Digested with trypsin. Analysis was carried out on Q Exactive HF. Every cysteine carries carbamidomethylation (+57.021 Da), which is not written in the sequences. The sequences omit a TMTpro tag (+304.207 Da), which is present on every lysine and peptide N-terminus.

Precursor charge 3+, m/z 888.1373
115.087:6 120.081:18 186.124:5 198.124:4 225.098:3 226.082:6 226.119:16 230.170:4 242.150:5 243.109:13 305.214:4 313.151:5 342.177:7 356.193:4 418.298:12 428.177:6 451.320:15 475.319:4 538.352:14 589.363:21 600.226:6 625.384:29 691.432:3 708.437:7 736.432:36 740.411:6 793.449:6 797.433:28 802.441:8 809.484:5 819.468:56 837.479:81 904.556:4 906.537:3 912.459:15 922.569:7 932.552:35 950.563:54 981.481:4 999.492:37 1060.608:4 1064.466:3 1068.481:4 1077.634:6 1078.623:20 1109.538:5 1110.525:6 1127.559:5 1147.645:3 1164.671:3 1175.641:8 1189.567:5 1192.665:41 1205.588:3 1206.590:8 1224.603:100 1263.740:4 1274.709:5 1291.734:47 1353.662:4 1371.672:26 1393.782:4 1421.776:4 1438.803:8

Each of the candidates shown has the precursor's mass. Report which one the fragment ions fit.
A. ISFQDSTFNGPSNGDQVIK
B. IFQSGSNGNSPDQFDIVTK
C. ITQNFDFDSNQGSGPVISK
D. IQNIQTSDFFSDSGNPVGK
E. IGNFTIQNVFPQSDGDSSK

Candidate E: IGNFTIQNVFPQSDGDSSK. Matched fragment ions of the b and y series: 4 for A, 3 for B, 3 for C, 2 for D and 20 for E.

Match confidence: confident, 99%
Peak assignments:
120.081: imm(F)
198.124: internal PQ-CO
226.119: internal PQ
242.150: internal IQ
243.109: internal QN
305.214: intact tag
313.151: internal PQS
342.177: internal QNV
356.193: internal IQN
418.298: b1
428.177: internal PQSD
451.320: y1
475.319: b2
538.352: y2
589.363: b3
600.226: internal PQSDGD
625.384: y3
708.437: a4
736.432: b4
740.411: y4
797.433: y5
809.484: a5
819.468: b5-H2O
837.479: b5
912.459: y6
922.569: a6
932.552: b6-H2O
950.563: b6
981.481: y7-H2O
999.492: y7
1060.608: b7-H2O
1078.623: b7
1109.538: y8-H2O
1110.525: y8-NH3
1127.559: y8
1164.671: a8
1175.641: b8-NH3
1192.665: b8
1206.590: y9-H2O
1224.603: y9
1263.740: a9
1274.709: b9-NH3
1291.734: b9
1353.662: y10-H2O
1371.672: y10
1421.776: b10-NH3
1438.803: b10